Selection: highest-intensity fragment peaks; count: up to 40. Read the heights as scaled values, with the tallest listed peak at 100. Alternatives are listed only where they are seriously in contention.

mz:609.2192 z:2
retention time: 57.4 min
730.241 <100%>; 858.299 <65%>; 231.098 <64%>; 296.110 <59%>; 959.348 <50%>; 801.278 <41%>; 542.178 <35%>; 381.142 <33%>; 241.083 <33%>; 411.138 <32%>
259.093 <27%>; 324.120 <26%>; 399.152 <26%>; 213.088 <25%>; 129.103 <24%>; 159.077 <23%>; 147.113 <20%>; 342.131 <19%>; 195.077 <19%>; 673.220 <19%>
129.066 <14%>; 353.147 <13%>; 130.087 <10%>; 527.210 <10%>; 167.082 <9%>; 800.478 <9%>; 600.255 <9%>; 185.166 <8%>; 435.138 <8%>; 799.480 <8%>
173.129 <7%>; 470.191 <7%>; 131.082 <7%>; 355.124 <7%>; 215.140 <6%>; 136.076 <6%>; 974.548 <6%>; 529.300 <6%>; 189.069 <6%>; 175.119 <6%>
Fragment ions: y1 +K = 147.11; y2 +C(+45.99) = 296.11; y3 +D = 411.14; y4 +M = 542.18; y5 +M = 673.22; y6 +G = 730.24; y7 +A = 801.28; y8 +G = 858.30; y9 +T = 959.35; b2 +EE = 259.09; y1-H2O = 129.10; y1-NH3 = 130.09; b2-H2O = 241.08; b3-H2O = 342.13; b4-H2O = 399.15; b5-H2O = 470.19; b6-H2O = 527.21; a2 = 231.10; int(GA) = 129.07; int(TG-CO) = 131.08; int(TG) = 159.08; int(GM) = 189.07; int(GMMD) = 435.14
Putative peptide: EETGAGMMDC(+45.99)K
Confidence: almost certain
Next best: none in contention
Modified residues: methylthio (MMTS) blocking on C10
Calculated mass: 1216.4233 Da
Mass error: +0.5 ppm
Explained intensity: 77%
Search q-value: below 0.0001
Neutral mass: 1216.424 Da
Residues whose order the peaks leave open: none

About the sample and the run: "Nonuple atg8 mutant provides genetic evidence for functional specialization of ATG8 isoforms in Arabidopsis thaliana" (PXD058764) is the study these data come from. The sample analysed here came from Arabidopsis thaliana. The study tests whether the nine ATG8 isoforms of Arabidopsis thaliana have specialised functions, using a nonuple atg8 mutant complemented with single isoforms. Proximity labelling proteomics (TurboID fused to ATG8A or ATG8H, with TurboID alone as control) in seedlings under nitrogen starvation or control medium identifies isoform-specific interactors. Sample conditions: strain: Col-0; material: seedlings, 7-day-old; extract: streptavidin pull-down of biotinylated proteins, on-bead trypsin digest. The enzyme used for digestion was trypsin. Instrument: Orbitrap Exploris 480 (fragmentation by HCD).